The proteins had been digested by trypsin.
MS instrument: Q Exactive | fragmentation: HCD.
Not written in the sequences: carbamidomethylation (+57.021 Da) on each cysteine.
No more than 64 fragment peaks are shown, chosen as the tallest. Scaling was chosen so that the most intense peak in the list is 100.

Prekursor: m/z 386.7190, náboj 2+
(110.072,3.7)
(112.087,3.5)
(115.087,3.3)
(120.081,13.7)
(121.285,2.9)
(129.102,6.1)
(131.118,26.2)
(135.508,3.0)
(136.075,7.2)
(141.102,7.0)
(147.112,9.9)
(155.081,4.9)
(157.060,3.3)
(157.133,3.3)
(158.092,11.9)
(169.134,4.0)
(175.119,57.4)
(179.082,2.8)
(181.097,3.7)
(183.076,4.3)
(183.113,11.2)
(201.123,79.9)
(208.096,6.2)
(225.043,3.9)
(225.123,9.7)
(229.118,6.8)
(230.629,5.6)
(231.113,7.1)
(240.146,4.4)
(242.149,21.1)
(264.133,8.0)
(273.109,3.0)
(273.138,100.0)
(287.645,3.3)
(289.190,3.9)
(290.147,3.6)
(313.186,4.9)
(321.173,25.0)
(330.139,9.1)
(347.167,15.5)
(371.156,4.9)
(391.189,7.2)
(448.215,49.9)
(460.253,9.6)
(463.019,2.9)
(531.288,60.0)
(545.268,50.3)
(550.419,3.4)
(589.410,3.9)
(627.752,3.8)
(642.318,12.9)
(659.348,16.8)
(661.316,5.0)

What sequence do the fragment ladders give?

The precursor ion at m/z 386.7190 carries charge 2+, so its neutral mass is 771.423 Da.

We read the y series from the C-terminus, starting from water plus a proton (19.018):
y1 175.119: +156.101 = R
y2 290.147: +115.028 = D
y3 347.167: +57.020 = G
y4 460.253: +113.086 = L/I
y5 531.288: +71.035 = A
y6 659.348: +128.060 = Q
Interval from the last y ion to the full peptide (MH+): 113.08 = L/I

b ions: N-terminus first, starting mass one proton (1.007):
b2 242.149: +241.142 = a mass that would fit L/I + Q
b3 313.186: +71.037 = A

Sequence matched: IQALGDR (theoretical mass 771.424 Da). The ladders do not distinguish L from I.

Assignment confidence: 99%
Explained peaks: 175.119 = y_1+; 290.147 = y_2+; 347.167 = y_3+; 460.253 = y_4+; 230.629 = y_4++; 531.288 = y_5+; 659.348 = y_6+; 242.149 = b_2+; 313.186 = b_3+; 158.092 = y_1-NH3+; 330.139 = y_3-NH3+; 642.318 = y_6-NH3+; 321.173 = y_6-H2O++; 225.123 = b_2-NH3+; 112.087 = immonium R-NH3